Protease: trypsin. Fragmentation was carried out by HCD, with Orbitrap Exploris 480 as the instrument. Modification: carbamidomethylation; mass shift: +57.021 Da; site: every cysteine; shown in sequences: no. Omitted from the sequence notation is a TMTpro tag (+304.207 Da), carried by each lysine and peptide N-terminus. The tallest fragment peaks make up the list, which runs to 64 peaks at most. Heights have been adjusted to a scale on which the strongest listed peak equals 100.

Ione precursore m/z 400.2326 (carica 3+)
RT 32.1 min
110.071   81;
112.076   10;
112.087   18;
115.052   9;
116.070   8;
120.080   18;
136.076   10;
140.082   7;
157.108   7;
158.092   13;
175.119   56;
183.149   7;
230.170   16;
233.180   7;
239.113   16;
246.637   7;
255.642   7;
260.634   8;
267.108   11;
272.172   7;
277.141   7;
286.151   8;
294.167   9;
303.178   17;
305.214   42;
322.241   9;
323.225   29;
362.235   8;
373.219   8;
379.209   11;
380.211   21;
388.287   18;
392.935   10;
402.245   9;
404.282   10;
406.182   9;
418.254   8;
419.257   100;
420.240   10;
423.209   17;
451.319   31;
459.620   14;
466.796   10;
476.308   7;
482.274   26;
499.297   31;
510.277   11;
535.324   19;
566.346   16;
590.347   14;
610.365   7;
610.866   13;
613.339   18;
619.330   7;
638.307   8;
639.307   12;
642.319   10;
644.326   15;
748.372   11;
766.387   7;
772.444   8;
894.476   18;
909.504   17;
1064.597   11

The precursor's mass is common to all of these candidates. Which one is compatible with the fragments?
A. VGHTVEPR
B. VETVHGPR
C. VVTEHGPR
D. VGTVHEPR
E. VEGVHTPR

VEGVHTPR, candidate E.

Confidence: firm, 99%
Peak identities:
| m/z | ion |
|---|---|
| 110.071 | imm(H) |
| 175.119 | y1 |
| 305.214 | whole tag |
| 112.087 | imm(R-NH3) |
| 909.504 | b6-H2O |
| 590.347 | b3 |
| 158.092 | y1-NH3 |
| 510.277 | y4 |
| 404.282 | b1 |
| 373.219 | y3 |
| 272.172 | y2 |
| 246.637 | y4-H2O²⁺ |
| 157.108 | y1-H2O |
| 255.642 | y4²⁺ |